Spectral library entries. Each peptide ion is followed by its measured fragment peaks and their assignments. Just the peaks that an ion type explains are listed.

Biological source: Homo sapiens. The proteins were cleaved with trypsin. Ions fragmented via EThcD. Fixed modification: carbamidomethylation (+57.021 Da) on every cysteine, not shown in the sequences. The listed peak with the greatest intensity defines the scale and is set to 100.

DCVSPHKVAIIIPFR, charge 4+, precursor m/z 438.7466
```
419.24 / 33 (y3);
421.20 / 38 (c7^2+);
470.74 / 74 (c8^2+);
506.26 / 31 (c9^2+);
516.31 / 24 (z4);
520.84 / 23 (z9^2+);
562.80 / 42 (c10^2+);
610.83 / 26 (b11^2+);
681.41 / 40 (z12^2+);
713.31 / 40 (c6);
742.47 / 51 (z6);
797.94 / 77 (c14^2+);
798.45 / 100 (c14^2+ iso1);
813.51 / 58 (z7);
912.58 / 36 (z8);
940.47 / 29 (c8)
```
Match probability: 0.99

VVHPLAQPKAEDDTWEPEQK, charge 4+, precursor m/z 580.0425
```
450.28 / 26 (c4);
494.31 / 21 (c9^2+);
501.27 / 23 (y4);
529.83 / 23 (c10^2+);
563.37 / 18 (c5);
594.35 / 67 (c11^2+);
606.30 / 18 (b16^3+);
614.29 / 57 (z5);
630.31 / 23 (y5);
634.40 / 97 (c6);
651.86 / 84 (c12^2+);
709.38 / 58 (c13^2+);
730.33 / 15 (z12^2+);
751.39 / 15 (b14^2+);
800.37 / 29 (z6);
842.88 / 100 (z14^2+);
852.94 / 96 (c15^2+);
859.52 / 17 (c8);
878.40 / 16 (z15^2+);
901.42 / 48 (z7);
934.94 / 24 (z16^2+);
965.99 / 17 (c17^2+);
1016.45 / 52 (z8);
1030.51 / 45 (c18^2+);
1052.00 / 28 (z18^2+);
1094.54 / 90 (c19^2+);
1260.52 / 18 (z10);
1331.55 / 20 (z11);
1685.77 / 36 (z14+H)
```
Match probability: 0.99

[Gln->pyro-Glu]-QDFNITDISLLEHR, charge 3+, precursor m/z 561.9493
```
533.78 / 23 (y9-NH3^2+);
618.29 / 36 (c5);
651.37 / 53 (z5);
719.34 / 100 (c6);
966.51 / 64 (z8);
1034.48 / 62 (c9);
1067.56 / 43 (z9);
1147.56 / 33 (c10);
1260.65 / 25 (c11);
1389.69 / 68 (c12);
1526.75 / 91 (c13);
1557.79 / 18 (z13+H)
```
Match probability: 0.99